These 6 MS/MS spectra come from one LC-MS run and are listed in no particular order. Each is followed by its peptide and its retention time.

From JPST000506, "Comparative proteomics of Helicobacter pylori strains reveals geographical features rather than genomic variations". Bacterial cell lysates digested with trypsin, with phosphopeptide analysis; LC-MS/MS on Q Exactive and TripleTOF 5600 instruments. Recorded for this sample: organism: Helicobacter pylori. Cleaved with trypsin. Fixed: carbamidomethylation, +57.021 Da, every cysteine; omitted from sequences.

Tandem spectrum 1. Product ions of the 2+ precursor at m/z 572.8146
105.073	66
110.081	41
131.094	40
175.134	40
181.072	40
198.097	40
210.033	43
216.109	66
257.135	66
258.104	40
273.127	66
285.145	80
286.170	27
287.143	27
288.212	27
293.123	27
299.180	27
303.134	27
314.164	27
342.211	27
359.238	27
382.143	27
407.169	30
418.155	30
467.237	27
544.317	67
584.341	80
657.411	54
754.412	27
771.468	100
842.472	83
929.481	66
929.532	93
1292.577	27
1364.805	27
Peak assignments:
303.134 → b3
342.211 → y3-NH3
359.238 → y3
544.317 → y5
657.411 → y6
754.412 → y7-NH3
842.472 → y8
929.532 → y9
Potential peptides:
- SQSANLGQAIR, very high
Eluted at 34.4 min

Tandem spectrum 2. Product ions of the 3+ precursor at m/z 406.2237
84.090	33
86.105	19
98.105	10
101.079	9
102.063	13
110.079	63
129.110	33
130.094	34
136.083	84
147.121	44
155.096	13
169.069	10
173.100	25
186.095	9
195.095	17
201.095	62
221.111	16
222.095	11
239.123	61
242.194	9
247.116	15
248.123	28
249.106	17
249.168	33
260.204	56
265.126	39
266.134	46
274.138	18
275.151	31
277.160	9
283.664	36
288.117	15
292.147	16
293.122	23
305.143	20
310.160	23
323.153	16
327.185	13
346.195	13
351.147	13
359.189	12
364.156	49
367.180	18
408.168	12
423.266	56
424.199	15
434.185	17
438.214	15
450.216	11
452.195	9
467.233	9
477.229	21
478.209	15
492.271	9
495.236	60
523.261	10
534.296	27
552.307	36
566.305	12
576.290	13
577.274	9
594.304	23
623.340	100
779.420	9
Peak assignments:
248.123 → b5²⁺
260.204 → y2
292.147 → b3-H2O
310.160 → b3
364.156 → int(AEY)
423.266 → y3
424.199 → int(THQG)
438.214 → b4
477.229 → b5-H2O
478.209 → b5-NH3
495.236 → b5
534.296 → y4-H2O
552.307 → y4
576.290 → b6-H2O
577.274 → b6-NH3
594.304 → b6
623.340 → y5
Potential peptides:
- ATHQGVAEYLK, very high
Eluted at 50.7 min

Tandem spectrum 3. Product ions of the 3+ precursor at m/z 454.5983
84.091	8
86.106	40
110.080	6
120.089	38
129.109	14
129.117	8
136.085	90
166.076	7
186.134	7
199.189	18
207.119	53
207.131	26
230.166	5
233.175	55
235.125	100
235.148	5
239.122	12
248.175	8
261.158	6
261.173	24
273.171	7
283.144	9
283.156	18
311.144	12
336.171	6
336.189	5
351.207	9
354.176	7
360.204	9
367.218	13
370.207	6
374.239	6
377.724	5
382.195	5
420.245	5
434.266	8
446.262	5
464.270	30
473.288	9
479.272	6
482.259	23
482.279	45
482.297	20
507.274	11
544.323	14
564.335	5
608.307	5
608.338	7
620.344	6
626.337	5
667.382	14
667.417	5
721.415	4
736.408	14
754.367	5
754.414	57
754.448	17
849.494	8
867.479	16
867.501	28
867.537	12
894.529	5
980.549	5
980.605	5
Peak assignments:
354.176 → a3
370.207 → int(SGKP)
464.270 → y4-H2O
482.279 → y4
564.335 → y10²⁺
608.338 → b5
667.382 → y6
736.408 → y7-H2O
754.414 → y7
849.494 → y8-H2O
867.501 → y8
980.605 → y9
Potential peptides:
- AYFLISGKPHTK, very high
Eluted at 71.1 min

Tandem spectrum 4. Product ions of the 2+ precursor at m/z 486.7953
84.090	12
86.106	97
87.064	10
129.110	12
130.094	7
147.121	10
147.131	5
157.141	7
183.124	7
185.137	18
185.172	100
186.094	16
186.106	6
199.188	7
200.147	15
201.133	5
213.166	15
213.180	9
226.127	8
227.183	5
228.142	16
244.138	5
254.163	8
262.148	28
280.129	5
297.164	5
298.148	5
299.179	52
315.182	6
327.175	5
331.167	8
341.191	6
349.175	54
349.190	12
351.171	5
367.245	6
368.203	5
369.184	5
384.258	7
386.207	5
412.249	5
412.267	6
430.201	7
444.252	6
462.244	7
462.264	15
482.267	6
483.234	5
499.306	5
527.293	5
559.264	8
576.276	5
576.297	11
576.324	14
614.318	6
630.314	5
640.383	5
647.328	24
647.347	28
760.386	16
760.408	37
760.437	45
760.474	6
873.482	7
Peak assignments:
331.167 → y3-H2O
349.175 → y3
444.252 → y4-H2O
462.264 → y4
559.264 → y5-NH3
576.297 → y5
630.314 → y6-NH3
647.328 → y6
760.408 → y7
Potential peptides:
- VILANLSDK, very high
Eluted at 90.4 min

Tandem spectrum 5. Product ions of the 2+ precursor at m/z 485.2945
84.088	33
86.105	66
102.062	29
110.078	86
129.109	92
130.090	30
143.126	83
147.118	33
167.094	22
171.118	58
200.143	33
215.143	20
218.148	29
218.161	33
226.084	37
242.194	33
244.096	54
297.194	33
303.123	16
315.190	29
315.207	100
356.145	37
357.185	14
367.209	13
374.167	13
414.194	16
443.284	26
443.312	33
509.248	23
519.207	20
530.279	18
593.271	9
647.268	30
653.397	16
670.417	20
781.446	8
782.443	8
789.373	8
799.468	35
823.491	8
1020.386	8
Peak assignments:
218.148 → y2
315.207 → y3
414.194 → b4
653.397 → y6-NH3
670.417 → y6
781.446 → y7-H2O
782.443 → y7-NH3
799.468 → y7
Potential peptides:
- GLENLKPAK, very high
Eluted at 15.4 min

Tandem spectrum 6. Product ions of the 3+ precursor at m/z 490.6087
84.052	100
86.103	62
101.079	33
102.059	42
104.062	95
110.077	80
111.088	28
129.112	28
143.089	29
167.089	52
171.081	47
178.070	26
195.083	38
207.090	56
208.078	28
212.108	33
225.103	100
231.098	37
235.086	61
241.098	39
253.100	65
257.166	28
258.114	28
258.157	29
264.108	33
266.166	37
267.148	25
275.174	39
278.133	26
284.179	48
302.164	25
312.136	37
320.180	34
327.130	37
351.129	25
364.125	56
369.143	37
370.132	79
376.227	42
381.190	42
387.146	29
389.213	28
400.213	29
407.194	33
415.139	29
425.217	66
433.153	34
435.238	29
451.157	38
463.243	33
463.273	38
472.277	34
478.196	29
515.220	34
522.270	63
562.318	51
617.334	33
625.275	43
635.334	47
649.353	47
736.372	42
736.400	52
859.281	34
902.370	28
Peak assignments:
275.174 → y2
425.217 → b4
463.243 → y4
522.270 → b5
562.318 → y5
617.334 → b6-H2O
635.334 → y12²⁺
649.353 → y6
736.372 → y7
Potential peptides:
- ISHSPLVSSVSTQK, very high
Eluted at 34.5 min